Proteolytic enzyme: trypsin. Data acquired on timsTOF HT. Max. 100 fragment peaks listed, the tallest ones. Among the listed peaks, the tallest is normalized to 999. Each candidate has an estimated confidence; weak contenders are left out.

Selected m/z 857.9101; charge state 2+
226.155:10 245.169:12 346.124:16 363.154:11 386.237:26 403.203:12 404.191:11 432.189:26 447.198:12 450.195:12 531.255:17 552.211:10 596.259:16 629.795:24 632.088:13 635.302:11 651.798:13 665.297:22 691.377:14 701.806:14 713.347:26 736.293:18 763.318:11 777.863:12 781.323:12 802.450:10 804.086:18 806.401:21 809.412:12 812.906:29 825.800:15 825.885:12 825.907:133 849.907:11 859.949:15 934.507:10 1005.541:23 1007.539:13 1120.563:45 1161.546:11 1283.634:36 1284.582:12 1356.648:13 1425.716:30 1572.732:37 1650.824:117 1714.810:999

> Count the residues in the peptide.
17 amino acid residues.

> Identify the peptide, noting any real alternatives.
1. AAM[+15.9949]AAYDAKN[+0.9840]YAAAAPK - very strong

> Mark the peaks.
226.16 y2-18; 386.24 y4; 432.19 b5; 531.26 b6-64; 665.30 b13^2; 691.38 y7; 713.35 y14^2; 763.32 b8-18; 777.86 y15-18^2; 781.32 b8; 806.40 y8; 825.91 precursor-64^2; 934.51 y9; 1005.54 y10; 1120.56 y11; 1283.63 y12; 1425.72 y14; 1572.73 y15; 1714.81 precursor

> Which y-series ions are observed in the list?
y4, y7, y8, y9, y10, y11, y12, y14 and y15.

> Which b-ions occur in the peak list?
b5, b8 and b13.

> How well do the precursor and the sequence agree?
The calculated m/z equals 857.9089; accordingly, the error equals +1.4 ppm.